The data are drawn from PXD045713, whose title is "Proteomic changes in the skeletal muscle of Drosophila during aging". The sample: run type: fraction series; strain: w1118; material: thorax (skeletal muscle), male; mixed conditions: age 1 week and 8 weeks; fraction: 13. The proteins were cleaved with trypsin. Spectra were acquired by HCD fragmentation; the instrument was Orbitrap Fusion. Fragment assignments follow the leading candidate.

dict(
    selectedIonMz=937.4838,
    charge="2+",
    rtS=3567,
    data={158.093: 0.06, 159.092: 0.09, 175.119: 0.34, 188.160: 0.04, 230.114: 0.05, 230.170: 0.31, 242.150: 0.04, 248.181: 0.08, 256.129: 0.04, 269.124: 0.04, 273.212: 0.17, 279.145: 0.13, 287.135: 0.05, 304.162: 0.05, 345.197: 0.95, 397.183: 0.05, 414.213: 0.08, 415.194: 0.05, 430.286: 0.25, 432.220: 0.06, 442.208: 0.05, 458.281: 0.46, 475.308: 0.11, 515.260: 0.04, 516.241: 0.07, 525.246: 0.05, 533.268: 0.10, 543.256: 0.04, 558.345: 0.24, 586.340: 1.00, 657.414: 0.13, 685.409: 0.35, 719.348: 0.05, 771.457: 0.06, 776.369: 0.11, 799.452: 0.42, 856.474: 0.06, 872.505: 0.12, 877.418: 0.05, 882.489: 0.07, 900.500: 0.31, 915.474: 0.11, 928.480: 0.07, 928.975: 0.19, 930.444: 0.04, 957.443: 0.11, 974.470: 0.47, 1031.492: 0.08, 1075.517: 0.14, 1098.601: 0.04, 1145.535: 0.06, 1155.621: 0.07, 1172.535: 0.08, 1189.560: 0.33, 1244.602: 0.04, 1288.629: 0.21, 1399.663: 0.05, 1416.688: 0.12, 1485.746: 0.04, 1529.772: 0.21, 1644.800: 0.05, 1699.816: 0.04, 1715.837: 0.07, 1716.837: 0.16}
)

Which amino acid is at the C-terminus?
R, that is, arginine.

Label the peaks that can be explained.
175.119,y(1) +R
304.162,y(2) +E
432.220,y(3) +Q
533.268,y(4) +T
719.348,y(5) +W
776.369,y(6) +G
877.418,y(7) +T
974.470,y(8) +P
1075.517,y(9) +T
1189.560,y(10) +N
1288.629,y(11) +V
1416.688,y(12) +Q
1529.772,y(13) +L
345.197,b(1) +(+229.16)-D
458.281,b(2) +L
586.340,b(3) +Q
685.409,b(4) +V
799.452,b(5) +N
900.500,b(6) +T
1098.601,b(8) +PT
1155.621,b(9) +G
158.093,y(1)-NH3
287.135,y(2)-NH3
414.213,y(3)-H2O
415.194,y(3)-NH3
515.260,y(4)-H2O
516.241,y(4)-NH3
957.443,y(8)-NH3
1172.535,y(10)-NH3
1399.663,y(12)-NH3
882.489,b(6)-H2O
430.286,a(2)
558.345,a(3)
657.414,a(4)
771.457,a(5)
872.505,a(6)
928.480,parent-H2O++
928.975,parent-NH3++
230.114,int. TQ
242.150,int. LQ
256.129,int. PTG
442.208,int. PTGW
543.256,int. PTGWT
159.092,imm. W
230.170,cleaved tag

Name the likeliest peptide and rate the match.
(+229.16)-DLQVNTPTGWTQER
P(correct): 0.99
Lower-ranked matches: nothing close

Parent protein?
Guanosine-3',5'-bis(diphosphate) 3'-pyrophosphohydrolase MESH1 (Mesh1, Q9VAM9), residues 130 to 143.

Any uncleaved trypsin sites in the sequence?
No missed sites.

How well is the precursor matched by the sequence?
Against the calculated m/z of 937.4839, the error is -0.1 ppm.